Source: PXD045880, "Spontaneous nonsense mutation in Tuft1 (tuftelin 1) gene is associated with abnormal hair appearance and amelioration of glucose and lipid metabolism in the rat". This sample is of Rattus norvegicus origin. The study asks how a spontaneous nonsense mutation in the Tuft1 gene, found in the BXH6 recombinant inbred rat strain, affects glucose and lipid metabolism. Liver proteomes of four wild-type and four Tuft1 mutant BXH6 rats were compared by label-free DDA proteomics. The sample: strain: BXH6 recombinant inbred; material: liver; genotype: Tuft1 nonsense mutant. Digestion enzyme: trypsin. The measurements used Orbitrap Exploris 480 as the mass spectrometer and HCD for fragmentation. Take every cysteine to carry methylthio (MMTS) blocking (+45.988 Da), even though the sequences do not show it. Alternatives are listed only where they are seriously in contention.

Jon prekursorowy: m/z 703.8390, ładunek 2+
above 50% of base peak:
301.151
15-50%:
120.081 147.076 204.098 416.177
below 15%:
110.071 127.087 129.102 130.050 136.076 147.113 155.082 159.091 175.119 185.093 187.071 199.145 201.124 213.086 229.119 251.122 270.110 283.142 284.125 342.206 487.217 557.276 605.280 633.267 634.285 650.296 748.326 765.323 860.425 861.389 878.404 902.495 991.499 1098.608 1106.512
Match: MFGSNLDLLDPGQ [0.99]
Modifications: none | Molecular formula: C61H95N15O21S | Error: +6.2 ppm | From protein: cAMP-dependent protein kinase type II-alpha regulatory subunit (Prkar2a, P12368) | Protein positions: 389-401 | Residues the ladder does not order: M1-L6
Peak labels:
301.15  y(3)
147.08  y(1)
204.10  y(2)
120.08  imm F
416.18  y(4)
130.05  y(1)-17
155.08  int(PG)
765.32  b(7)
187.07  y(2)-17
213.09  int(DP)
251.12  a(2)
284.13  y(3)-17
650.30  b(6)
861.39  b(8)-17
1106.51  b(10)
633.27  b(6)-17
878.40  b(8)
185.09  int(DP-28)
201.12  int(LD-28)
270.11  int(DPG)
127.09  int(PG-28)
229.12  int(LD)
283.14  y(3)-18
991.50  b(9)